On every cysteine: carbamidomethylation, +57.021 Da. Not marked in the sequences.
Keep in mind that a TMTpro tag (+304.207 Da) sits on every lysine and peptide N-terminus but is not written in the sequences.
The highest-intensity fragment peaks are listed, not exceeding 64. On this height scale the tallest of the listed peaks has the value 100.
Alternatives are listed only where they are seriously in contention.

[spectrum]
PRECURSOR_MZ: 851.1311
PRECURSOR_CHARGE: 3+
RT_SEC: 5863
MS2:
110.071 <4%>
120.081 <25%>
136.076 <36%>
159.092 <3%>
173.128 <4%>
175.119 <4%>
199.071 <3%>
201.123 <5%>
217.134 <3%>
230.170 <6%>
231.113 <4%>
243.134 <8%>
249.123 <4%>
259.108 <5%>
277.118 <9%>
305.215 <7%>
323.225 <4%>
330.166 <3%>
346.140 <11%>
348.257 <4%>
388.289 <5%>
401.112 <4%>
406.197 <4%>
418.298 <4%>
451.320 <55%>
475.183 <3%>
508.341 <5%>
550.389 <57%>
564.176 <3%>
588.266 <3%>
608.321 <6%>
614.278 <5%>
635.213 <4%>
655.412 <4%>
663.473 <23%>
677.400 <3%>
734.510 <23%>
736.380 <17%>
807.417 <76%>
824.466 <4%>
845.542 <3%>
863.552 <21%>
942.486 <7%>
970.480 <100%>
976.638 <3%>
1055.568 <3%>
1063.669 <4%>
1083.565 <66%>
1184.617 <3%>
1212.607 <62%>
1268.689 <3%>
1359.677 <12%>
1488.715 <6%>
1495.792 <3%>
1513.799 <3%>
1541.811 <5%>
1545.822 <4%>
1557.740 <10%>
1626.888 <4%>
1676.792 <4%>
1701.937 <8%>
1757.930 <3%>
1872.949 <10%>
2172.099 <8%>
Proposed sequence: TSDQAYIEFESIEAIVK
Certainty: very high, 99%
Runners-up: none
Formula: C103[13C]14H185N21[15N]4O37; Monoisotopic mass: 2550.3714 Da; Precursor error: +0.0 ppm; Share of listed intensity explained: 82%; Species: Rattus norvegicus; Neutral mass: 2550.371 Da
Assigned peaks: 451.320 y1+, 550.389 y2+, 663.473 y3+, 734.510 y4+, 863.552 y5+, 976.638 y6+, 1063.669 y7+, 608.321 b3+, 736.380 b4+, 807.417 b5+, 970.480 b6+, 1083.565 b7+, 1212.607 b8+, 1359.677 b9+, 1488.715 b10+, 845.542 y5-H2O+, 1557.740 b11-H2O+, 942.486 a6+, 1055.568 a7+, 1184.617 a8+, 173.128 internal SI-CO, 201.123 internal SI, 243.134 internal IE, 249.123 internal EF-CO, 259.108 internal EF-H2O, 277.118 internal EF, 330.166 internal ESI, 406.197 internal YIE, 120.081 imm F, 136.076 imm Y, 305.215 intact tag

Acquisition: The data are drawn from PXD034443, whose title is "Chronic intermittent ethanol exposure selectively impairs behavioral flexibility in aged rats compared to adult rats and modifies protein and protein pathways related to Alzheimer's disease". Species: Rattus norvegicus. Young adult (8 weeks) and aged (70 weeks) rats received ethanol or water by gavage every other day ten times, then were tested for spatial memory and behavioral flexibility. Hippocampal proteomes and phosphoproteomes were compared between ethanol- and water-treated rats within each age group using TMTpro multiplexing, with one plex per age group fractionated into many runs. Experimental condition: material: hippocampus; time: young adult (8 weeks old at start); tmt mix: ethanol gavage and water gavage rats; fraction: 20. The proteins underwent trypsin digestion. The experiment used Q Exactive HF as its mass spectrometer.